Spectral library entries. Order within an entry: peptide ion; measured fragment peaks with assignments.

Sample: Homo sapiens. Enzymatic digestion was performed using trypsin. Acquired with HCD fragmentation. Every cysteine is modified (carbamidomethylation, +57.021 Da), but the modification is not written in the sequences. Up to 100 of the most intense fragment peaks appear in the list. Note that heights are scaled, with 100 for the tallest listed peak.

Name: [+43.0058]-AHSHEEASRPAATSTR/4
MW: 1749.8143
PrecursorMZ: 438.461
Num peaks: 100
129.066 8
129.102 11
158.093 15 y(1)-NH3
166.061 10
167.585 14
175.119 57 y(1)
181.109 10
183.113 10
197.103 17 int HS-CO
203.103 27
207.088 17 int HS-H2O
208.071 7
209.103 16
210.025 30
212.109 32
216.092 18
224.114 7 a(2)
224.606 26
225.098 48 int HS
226.021 8
227.114 15
238.604 16 b(4)(2+)
239.114 7
247.645 26
252.109 16 b(2)
259.140 8 y(2)-NH3
261.644 8
262.145 9
281.622 15
288.204 10
294.167 37
303.126 10 b(5)(2+)
310.624 8
314.137 11
315.179 8 int ASR
321.130 8 b(3)-H2O
322.115 8
326.666 9
339.142 18 b(3)
352.192 13 y(7)(2+)
354.141 8 int SHE
363.198 26 y(3)
367.647 10 b(6)(2+)
385.220 7
400.946 8
401.196 10
402.245 21
405.201 7
405.448 13
405.699 12
409.950 16 y(15)(4+)
410.202 18 y(15)(4+) 13C
423.210 71
433.195 11
434.205 8 precursor-NH3(4+)
434.457 11 precursor-NH3(4+) 13C
458.191 10 b(4)-H2O
459.174 7
464.247 31 y(4)
471.570 12 y(13)(3+)
473.756 46 y(9)(2+)
476.200 14 b(4)
486.265 21
494.285 10
494.577 9
500.272 8 y(10)-H2O(2+)
500.579 27 y(14)(3+)
509.275 97 y(10)(2+)
513.275 14
516.221 9 b(9)-NH3(2+)
522.279 17
523.282 18
530.303 18
531.308 18
535.283 25 y(5)
540.263 12
546.601 12
564.791 18 y(11)-H2O(2+)
573.796 100 y(11)(2+)
606.324 12 y(6)
624.328 9
629.313 16 y(12)-H2O(2+)
638.318 73 y(12)(2+)
641.336 15
642.338 18
651.320 16
652.324 22
658.364 23
659.367 28
703.373 56 y(7)
706.845 16 y(13)(2+)
728.370 8
750.360 24 y(14)(2+)
753.367 13
770.400 8
771.394 10
780.390 7
787.403 14
788.410 14
842.456 8 y(8)-NH3
How sure: 99%

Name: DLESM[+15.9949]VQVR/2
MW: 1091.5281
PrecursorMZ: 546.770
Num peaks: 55
141.102 3
156.102 2
158.092 1 y(1)-NH3
175.118 13 y(1)
183.112 5
184.096 2
199.071 1 int ES-H2O
201.123 100 a(2)
211.108 1 b(2)-H2O
217.081 2 int ES
229.118 29 b(2)
235.074 1 int SM[+15.9949]
243.132 1 int LE
274.186 9 y(2)
328.095 3
330.092 1
346.105 5
348.105 1
358.159 5 b(3)
368.197 1 y(6)(2+)
368.696 1
383.204 2
385.218 2 y(3)-NH3
391.710 2
392.212 3
402.244 15 y(3)
415.208 1
418.181 1
445.183 2
501.313 14 y(4)
515.273 1
515.772 1
579.326 2
584.351 3 y(5)-CH4SO
585.353 4
648.344 4 y(5)
649.350 6
654.369 1
671.382 18 y(6)-CH4SO
672.384 22
678.391 2
735.379 12 y(6)
736.382 28
782.410 3
783.414 6
785.411 1
800.422 13 y(7)-CH4SO
801.425 23
846.411 1 y(7)-H2O
847.413 4
848.412 5
864.418 7 y(7)
865.424 24
866.423 27
989.494 1
How sure: 99%

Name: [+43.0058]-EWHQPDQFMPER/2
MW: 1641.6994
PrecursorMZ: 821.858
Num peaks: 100
120.080 3 imm F
129.102 3
131.117 1
136.075 2
147.112 1
155.093 7
159.091 15 imm W
173.056 2 b(1)
175.119 11 y(1)
177.102 3
191.116 1
205.097 5
211.009 2
219.112 1
221.128 2
222.102 2
224.118 2
225.098 2
227.102 2 int PE
242.149 6
243.133 2
248.114 2
249.098 5
249.123 2
258.143 1
266.124 21 int HQ
276.134 7 int QF
282.143 1
296.150 5 int WH-CO
299.171 10
300.155 3
306.119 2
307.119 2
324.145 13 int WH
330.179 1
341.144 4 int QPD
341.169 2
346.208 2
353.217 1
359.134 1 b(2)
384.187 10 y(3)-NH3
384.260 3
385.244 1
401.213 15 y(3)
407.182 2
412.255 2
425.191 1
435.176 4
451.171 3
452.203 11 int WHQ
453.186 10
468.198 10 a(3)
470.215 4
479.167 4
488.213 3 int PDQF
496.193 20 b(3)
513.219 13
515.227 2 y(4)-NH3
532.254 6 y(4)
543.255 2
563.233 2
565.257 5 y(9)-H2O(2+)
581.244 5
596.258 2 a(4)
599.245 3
607.225 3 b(4)-NH3
619.253 3 int PDQFM
624.251 10 b(4)
625.276 5
642.791 5 y(10)(2+)
679.322 5 y(5)
705.357 1
706.851 1
716.243 2
718.805 1
727.318 3 y(11)-NH3(2+)
782.836 2
789.370 2 y(6)-H2O
790.352 4 y(6)-NH3
791.841 1
803.271 2
807.380 24 y(6)
859.311 2
860.291 5
875.423 2
922.404 4 y(7)
930.541 2
938.942 2
1002.436 3 y(8)-NH3
1019.459 100 y(8)
1032.037 1
1046.371 4
1129.498 4 y(9)-H2O
1130.495 11 y(9)-NH3
1132.420 2
1133.405 7
1147.517 22 y(9)
1232.472 4
1284.576 9 y(10)
1402.582 3
How sure: 99%

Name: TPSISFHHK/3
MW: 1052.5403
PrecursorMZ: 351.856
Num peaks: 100
110.072 46 imm H
120.082 19 imm F
127.087 2
128.072 1
128.108 5
129.103 23 y(1)-H2O
130.087 14 y(1)-NH3
136.077 14
147.114 13 y(1)
153.103 6
155.082 2
155.119 2
156.078 15
157.098 20
167.083 11
171.114 23 a(2)
173.130 100
181.098 3 b(2)-H2O
183.114 3
185.093 22
199.109 11 b(2)
201.125 16
207.115 6
247.132 4
248.153 10
249.100 2
249.136 1
252.173 1
258.100 9
265.120 4
266.163 44 y(2)-H2O
268.132 2 b(3)-H2O
270.147 3 int SIS-H2O
275.127 36
280.168 9 int PSI-H2O
284.174 23 y(2)
285.136 4
288.158 4 int SIS
298.179 2 int PSI
302.164 1
310.178 9
319.167 2 y(5)-H2O(2+)
328.174 3 y(5)(2+)
347.230 2
354.159 13 int SFH-H2O
367.201 6
368.186 2
372.169 20 int SFH
376.211 2
383.175 4
385.212 6 int PSIS
386.199 4
394.223 3
395.209 1
401.186 1
403.223 12 y(3)-H2O
412.711 2
421.233 16 y(3)
422.197 4 int FHH
422.242 1
428.229 3 y(7)(2+)
457.260 3
476.753 1 y(8)(2+)
481.234 14
485.253 4 int ISFH
486.269 1
491.219 1
504.286 1
509.229 24 int SFHH
514.265 1
523.267 4
527.236 10
533.267 1
541.278 4
544.293 4
550.293 3 y(4)-H2O
554.278 4
568.304 9 y(4)
572.290 7
594.323 2
620.308 3
622.313 5
623.329 3
637.324 24 y(5)-H2O
639.324 2
640.326 5
641.342 6
651.331 5
655.336 55 y(5)
669.339 8 int PSISFH
681.351 4
691.340 3
709.347 6
727.358 9
750.412 4 y(6)-H2O
768.420 9 y(6)
778.394 1
824.418 1
837.441 4 y(7)-H2O
855.452 12 y(7)
How sure: 99%